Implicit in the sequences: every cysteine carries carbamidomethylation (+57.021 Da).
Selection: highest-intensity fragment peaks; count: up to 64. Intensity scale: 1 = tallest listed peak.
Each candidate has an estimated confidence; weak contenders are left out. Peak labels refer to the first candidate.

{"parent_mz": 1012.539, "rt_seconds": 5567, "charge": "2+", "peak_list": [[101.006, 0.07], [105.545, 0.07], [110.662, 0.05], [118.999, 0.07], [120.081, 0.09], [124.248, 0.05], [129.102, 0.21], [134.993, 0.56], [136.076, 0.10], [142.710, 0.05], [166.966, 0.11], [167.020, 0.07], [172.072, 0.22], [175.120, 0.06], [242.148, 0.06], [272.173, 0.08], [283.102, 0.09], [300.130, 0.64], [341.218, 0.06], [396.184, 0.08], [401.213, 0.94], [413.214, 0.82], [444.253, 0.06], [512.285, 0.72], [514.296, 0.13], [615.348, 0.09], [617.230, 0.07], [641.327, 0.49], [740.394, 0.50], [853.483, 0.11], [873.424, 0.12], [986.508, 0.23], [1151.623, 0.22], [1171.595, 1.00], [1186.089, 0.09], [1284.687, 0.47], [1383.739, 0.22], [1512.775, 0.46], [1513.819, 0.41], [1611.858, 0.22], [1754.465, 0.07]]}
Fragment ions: 175.12 [y1 +R]; 401.21 [y3 +PE]; 514.30 [y4 +L]; 615.35 [y5 +T]; 873.42 [y7 +EE]; 986.51 [y8 +L]; 1171.60 [y10 +GQ]; 1284.69 [y11 +I]; 1383.74 [y12 +V]; 1512.78 [y13 +E]; 1611.86 [y14 +V]; 172.07 [b1 +(+43.01)-Q]; 300.13 [b2 +Q]; 413.21 [b3 +L]; 512.29 [b4 +V]; 641.33 [b5 +E]; 740.39 [b6 +V]; 853.48 [b7 +I]; 1151.62 [b10 +GQL]; 283.10 [b2-NH3]; 396.18 [b3-NH3]; 242.15 [internal QL]; 341.22 [internal QLV]
Top hit: (+43.01)-QQLVEVIGQLEETLPER
Probability: 0.99
Chemical formula: C87H146N24O31
Bonds covered: 13 of 16
Measured neutral mass: 2023.063 Da

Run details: Sample origin: Homo sapiens. Deep proteome mapping of normal healthy human ureter tissue. Whole-tissue protein extract was prefractionated by OFFGel isoelectric focusing into 12 fractions, each digested and analysed separately, and the resulting proteome was compared qualitatively with urine, urinary exosome, kidney, bladder and prostate databases. Experimental condition: run type: fraction series; material: ureter tissue; clinical group: healthy; extract: whole tissue protein extract, OFFGel isoelectric focusing prefractionation, tryptic digest; method: Q Exactive, 120 min reversed-phase gradient, DDA; fraction: OFFGel fraction 3. Digestion was done with trypsin. How were the ions fragmented? By HCD.